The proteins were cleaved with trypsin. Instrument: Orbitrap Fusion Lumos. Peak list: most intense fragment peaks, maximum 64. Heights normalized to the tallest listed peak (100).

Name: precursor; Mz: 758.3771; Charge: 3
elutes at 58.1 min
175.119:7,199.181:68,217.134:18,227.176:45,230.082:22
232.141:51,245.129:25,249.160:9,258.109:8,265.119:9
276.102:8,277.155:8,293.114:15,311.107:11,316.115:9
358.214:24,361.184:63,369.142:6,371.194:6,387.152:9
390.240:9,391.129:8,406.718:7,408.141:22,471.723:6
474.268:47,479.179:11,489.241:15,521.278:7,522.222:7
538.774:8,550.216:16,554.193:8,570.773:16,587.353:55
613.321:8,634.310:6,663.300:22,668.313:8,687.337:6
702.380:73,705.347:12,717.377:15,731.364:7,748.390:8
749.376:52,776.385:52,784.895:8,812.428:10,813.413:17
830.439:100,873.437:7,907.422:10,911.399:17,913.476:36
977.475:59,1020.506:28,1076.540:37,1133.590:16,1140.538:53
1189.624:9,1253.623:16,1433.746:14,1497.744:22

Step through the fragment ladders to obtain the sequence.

Precursor (3+) at m/z 758.3771: neutral mass 2272.109 Da.

From a start of water plus a proton (19.018), the y ions read from the C-terminal end:
y1 175.119: +156.101 = R
y2 232.141: +57.022 = G
y3 361.184: +129.043 = E
y4 474.268: +113.084 = L/I
y5 587.353: +113.085 = L/I
y6 702.380: +115.027 = D
y7 830.439: +128.059 = Q
y8 977.475: +147.036 = M(+15.99)
y9 1140.538: +163.063 = Y
y10 1253.623: +113.085 = L/I
y12 1497.744: +244.121 = a gap that could be F + P, or L/I + M
Subtracting the last y ion from MH+: 775.37 = a gap, not read here

b-ion ladder, read starting at the N-terminus, from a single proton (1.007):
b2 227.176: +226.169 = perhaps L/I + L/I
b3 390.240: +163.064 = Y
b5 634.310: +244.070 = a gap that could be D + E, or M(+15.99) + P
b6 705.347: +71.037 = A
b7 776.385: +71.038 = A
b8 873.437: +97.052 = P
b9 1020.506: +147.069 = F
b10 1133.590: +113.084 = L/I

That gives [gap 226.169]Y[gap 244.070]AAPFLYM(+15.99)QDLLEGR; these steps do not settle the rest. L stands for leucine or isoleucine, which have the same mass.

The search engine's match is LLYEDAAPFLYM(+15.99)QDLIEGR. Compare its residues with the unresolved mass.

The gap of 226.169 is LL, calculated 226.168.
The gap of 244.070 is ED, calculated 244.070.
The whole peptide comes to 2272.109 Da, against 2272.109 measured.

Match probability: 99%
Marked peaks: 830.439 y7; 702.380 y6; 199.181 a2; 361.184 y3; 977.475 y8; 587.353 y5; 1140.538 y9; 749.376 y12++; 776.385 b7; 232.141 y2; 474.268 y4; 227.176 b2; 1076.540 y9-CH4SO; 913.476 y8-CH4SO; 1020.506 b9; 245.129 int. PF; 358.214 int. PFL; 1497.744 y12; 408.141 int. YED; 217.134 int. PF-CO; 813.413 y7-NH3; 1253.623 y10; 1133.590 b10; 570.773 y9++; 489.241 y8++; 717.377 y12-CH4SO++; 293.114 int. YE; 1433.746 y12-CH4SO; 705.347 b6; 479.179 int. YEDA; 311.107 int. YM(+15.99); 812.428 y7-H2O; 249.160 int. LY-CO; 390.240 b3; 1189.624 y10-CH4SO; 387.152 int. EDAA; 265.119 int. YE-CO; 316.115 int. EDA; 276.102 int. M(+15.99)Q; 258.109 int. DAA; 748.390 a7; 538.774 y9-CH4SO++; 391.129 int. M(+15.99)QD; 277.155 int. LY; 784.895 y13++; 554.193 int. YM(+15.99)QD; 668.313 int. PFLYM(+15.99); 873.437 b8; 521.278 int. PFLY; 175.119 y1; 406.718 y7-H2O++; 687.337 b6-H2O; 634.310 b5